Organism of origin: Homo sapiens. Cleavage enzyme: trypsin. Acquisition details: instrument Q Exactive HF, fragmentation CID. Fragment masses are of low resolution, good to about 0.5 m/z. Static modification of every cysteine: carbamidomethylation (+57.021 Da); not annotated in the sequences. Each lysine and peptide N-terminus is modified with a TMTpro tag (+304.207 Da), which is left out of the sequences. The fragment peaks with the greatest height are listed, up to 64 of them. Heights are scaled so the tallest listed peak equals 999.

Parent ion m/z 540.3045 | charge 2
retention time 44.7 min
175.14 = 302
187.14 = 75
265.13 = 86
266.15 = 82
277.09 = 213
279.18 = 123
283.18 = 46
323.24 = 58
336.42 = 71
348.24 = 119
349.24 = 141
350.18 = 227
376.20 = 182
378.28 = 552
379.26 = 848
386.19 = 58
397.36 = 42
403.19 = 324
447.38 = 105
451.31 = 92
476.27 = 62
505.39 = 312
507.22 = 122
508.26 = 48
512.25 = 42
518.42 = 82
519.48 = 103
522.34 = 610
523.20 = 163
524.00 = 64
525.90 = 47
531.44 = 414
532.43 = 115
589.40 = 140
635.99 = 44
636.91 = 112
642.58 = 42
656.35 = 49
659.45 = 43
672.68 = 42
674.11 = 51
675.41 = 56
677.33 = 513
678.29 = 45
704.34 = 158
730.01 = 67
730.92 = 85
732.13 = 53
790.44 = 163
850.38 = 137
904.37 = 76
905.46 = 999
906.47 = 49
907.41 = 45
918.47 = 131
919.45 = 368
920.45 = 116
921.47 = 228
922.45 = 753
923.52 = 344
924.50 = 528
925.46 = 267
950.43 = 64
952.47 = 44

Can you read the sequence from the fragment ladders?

The 2+ precursor at m/z 540.3045 corresponds to a neutral mass of 1078.594 Da.

The y series goes from the C-terminus, and its starting value is water plus a proton (19.018):
y1 175.14: +156.12 = R
y3 403.19: +228.05 = perhaps D + L/I, or E + V, or M + P, or N + N (order unknown)
y? 704.34: +301.15 = perhaps D + W (order unknown)
MH+ exceeds the last y ion by 375.26, corresponding to A with the terminal +304.21

b series, N-terminal end first, starting from the mass of a proton (1.007):
b1 376.20: +375.19 = A with the terminal +304.21
b2 447.38: +71.18 = A
b4 677.33: +229.95 = perhaps D + D, or E + T, or M + V (order unknown)
b5 790.44: +113.11 = L/I
b6 905.46: +115.02 = D
MH+ minus water minus the last b ion: 156.13 = R

That gives AA{229.95}LDR; these steps do not settle the rest. L = Leu or Ile.

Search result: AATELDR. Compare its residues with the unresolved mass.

The gap of 229.95 is TE, calculated 230.090.
Total: 1078.594 Da calculated, 1078.594 Da from the precursor.

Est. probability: 95%
Interpreted peaks: 905.46 b6, 677.33 b4, 531.44 p-H2O(2+), 403.19 y3, 175.14 y1, 376.20 b1, 790.44 b5, 704.34 y6, 348.24 a1, 447.38 b2, 386.19 y3-NH3, 906.47 b6 iso1, 678.29 b4 iso1, 659.45 b4-H2O